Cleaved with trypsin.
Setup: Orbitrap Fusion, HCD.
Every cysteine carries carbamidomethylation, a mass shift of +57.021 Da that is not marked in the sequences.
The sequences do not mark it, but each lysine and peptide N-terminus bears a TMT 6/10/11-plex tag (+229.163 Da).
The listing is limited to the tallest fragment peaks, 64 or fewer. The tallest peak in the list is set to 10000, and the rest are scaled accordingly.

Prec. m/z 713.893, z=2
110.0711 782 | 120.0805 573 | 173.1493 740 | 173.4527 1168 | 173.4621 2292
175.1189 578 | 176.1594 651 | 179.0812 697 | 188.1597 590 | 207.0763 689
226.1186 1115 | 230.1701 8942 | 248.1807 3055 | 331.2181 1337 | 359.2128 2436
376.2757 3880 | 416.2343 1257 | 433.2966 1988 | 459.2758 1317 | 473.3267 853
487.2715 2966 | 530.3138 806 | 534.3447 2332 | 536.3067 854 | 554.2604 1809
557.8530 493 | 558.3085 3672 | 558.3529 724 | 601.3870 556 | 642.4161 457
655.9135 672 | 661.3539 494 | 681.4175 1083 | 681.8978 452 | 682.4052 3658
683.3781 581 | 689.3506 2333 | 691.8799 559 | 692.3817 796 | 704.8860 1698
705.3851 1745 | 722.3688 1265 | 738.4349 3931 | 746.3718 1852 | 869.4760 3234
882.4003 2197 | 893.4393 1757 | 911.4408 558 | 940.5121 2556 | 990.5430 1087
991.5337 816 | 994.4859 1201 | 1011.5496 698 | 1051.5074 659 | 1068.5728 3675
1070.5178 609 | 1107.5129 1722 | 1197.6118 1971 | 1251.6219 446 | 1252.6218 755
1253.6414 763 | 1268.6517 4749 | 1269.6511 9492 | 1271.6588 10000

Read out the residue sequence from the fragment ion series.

In neutral form, the 2+ precursor at m/z 713.893 has a mass of 1425.771 Da.

Reading the y ions from the C-terminus, with water plus a proton (19.018) as the start:
y1 376.2757: +357.2579 = K(+229.16)
y2 433.2966: +57.0209 = G
y3 534.3447: +101.0481 = T
y4 681.4175: +147.0728 = F
y5 738.4349: +57.0174 = G
y6 869.4760: +131.0411 = M
y7 940.5121: +71.0361 = A
y8 1011.5496: +71.0375 = A
y9 1068.5728: +57.0232 = G
Interval from the last y ion to the full peptide (MH+): 358.21 = E with the terminal +229.16

Reading from the N-terminal end, the b series starts at a proton (1.007):
b1 359.2128: +358.2055 = E with the terminal +229.16
b2 416.2343: +57.0215 = G
b3 487.2715: +71.0372 = A
b4 558.3085: +71.0370 = A
b5 689.3506: +131.0421 = M
b6 746.3718: +57.0212 = G
b7 893.4393: +147.0675 = F
b8 994.4859: +101.0466 = T
b9 1051.5074: +57.0215 = G
Last b ion to whole peptide (MH+, less water): 357.26 = K(+229.16)

Peptide: EGAAMGFTGK | calculated mass: 1425.769 Da.

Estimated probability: 99%
Identified fragments:
376.28  y1
433.30  y2
534.34  y3
681.42  y4
738.43  y5
869.48  y6
940.51  y7
1011.55  y8
1068.57  y9
359.21  b1
416.23  b2
487.27  b3
558.31  b4
689.35  b5
746.37  b6
893.44  b7
994.49  b8
1051.51  b9
331.22  a1
459.28  a3
530.31  a4
661.35  a5
704.89  p-H2O++
705.39  p-NH3++
120.08  F immonium
230.17  cleaved tag